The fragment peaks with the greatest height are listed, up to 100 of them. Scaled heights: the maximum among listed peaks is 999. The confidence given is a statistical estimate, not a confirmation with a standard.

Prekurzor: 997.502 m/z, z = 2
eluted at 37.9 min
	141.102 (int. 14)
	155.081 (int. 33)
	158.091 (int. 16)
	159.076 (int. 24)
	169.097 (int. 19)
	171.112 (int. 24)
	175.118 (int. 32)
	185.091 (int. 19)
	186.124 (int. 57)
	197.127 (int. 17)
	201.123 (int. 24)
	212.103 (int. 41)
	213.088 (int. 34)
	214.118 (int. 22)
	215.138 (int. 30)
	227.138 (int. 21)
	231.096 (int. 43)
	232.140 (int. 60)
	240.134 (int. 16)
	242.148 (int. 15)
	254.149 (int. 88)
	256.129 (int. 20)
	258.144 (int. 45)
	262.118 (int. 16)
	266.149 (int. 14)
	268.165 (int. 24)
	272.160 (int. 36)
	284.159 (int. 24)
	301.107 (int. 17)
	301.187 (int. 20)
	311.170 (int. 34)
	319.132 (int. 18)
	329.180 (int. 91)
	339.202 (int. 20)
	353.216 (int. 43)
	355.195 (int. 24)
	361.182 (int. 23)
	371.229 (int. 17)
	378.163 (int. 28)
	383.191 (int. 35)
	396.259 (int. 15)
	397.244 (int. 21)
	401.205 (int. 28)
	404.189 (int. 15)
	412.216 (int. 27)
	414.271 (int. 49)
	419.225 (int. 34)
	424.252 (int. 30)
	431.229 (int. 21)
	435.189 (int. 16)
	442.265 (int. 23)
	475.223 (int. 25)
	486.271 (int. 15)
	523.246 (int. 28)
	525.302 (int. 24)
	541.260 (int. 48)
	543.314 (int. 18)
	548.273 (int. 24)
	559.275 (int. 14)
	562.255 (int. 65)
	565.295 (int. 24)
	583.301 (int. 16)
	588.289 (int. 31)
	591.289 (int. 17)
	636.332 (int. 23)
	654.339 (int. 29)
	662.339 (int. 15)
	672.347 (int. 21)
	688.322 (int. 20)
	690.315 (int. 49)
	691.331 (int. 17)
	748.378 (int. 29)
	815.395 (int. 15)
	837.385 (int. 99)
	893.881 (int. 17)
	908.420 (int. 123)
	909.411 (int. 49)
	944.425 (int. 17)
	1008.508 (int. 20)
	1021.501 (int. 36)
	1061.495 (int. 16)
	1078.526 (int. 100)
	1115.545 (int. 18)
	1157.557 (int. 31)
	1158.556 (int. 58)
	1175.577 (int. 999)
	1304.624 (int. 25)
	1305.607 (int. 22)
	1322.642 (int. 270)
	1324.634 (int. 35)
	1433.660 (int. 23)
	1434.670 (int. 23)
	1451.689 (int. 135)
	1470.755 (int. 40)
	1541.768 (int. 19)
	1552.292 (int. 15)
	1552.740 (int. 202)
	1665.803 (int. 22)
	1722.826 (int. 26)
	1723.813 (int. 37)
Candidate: ASLGLTEFPGLAFQSNEGR
Certainty: 99%
Share of listed intensity explained: 75% | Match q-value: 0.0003 | Neutral mass: 1992.989 Da | Order not fixed by the main ion series: A1-S2
Fragment annotation: {"y11": 1175.577, "y12": 1322.642, "y14": 1552.740, "y13": 1451.689, "y8": 908.420, "y10": 1078.526, "y7": 837.385, "b4": 329.180, "b3-H2O": 254.149, "y5": 562.255, "y2": 232.140, "y11-NH3": 1158.556, "a5": 414.271, "y6": 690.315, "internal SLG": 258.144, "internal TE": 231.096, "b3": 272.160, "y9": 1021.501, "internal TE-H2O": 213.088, "b4-H2O": 311.170, "internal PG": 155.081, "y1": 175.118, "y11(2+)": 588.289, "y11-H2O": 1157.557, "internal LT": 215.138, "b5-H2O": 424.252, "b7-H2O": 654.339, "internal GLTE": 401.205, "internal TEF": 378.163, "y16": 1722.826, "y12-H2O": 1304.624, "y4": 475.223, "internal LG": 171.112, "b2": 159.076, "b6-H2O": 525.302, "internal SL": 201.123, "internal PGL": 268.165, "y3": 361.182, "y13-NH3": 1434.670, "y13-H2O": 1433.660, "b5": 442.265, "y12-NH3": 1305.607, "y15": 1665.803, "b7": 672.347, "a4": 301.187, "internal PGLA": 339.202, "b6": 543.314, "internal SLGL": 371.229, "internal LT-H2O": 197.127, "y1-NH3": 158.091, "y10-NH3": 1061.495, "internal SLG-H2O": 240.134, "internal PGLAF": 486.271, "internal GLA": 242.148}

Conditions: The analysed material came from Plasmodium falciparum D10. Sample details: strain: D10; material: asexual erythrocytic stage parasites (saponin-isolated); treatment: anti-HA immunoprecipitation; medium: RPMI1640-albumax in human erythrocytes; time: asynchronous culture; extract: anti-HA immunoprecipitate, in-gel trypsin digest. Proteins were cut into peptides with trypsin. Note that the data were acquired on Q Exactive HF with HCD fragmentation.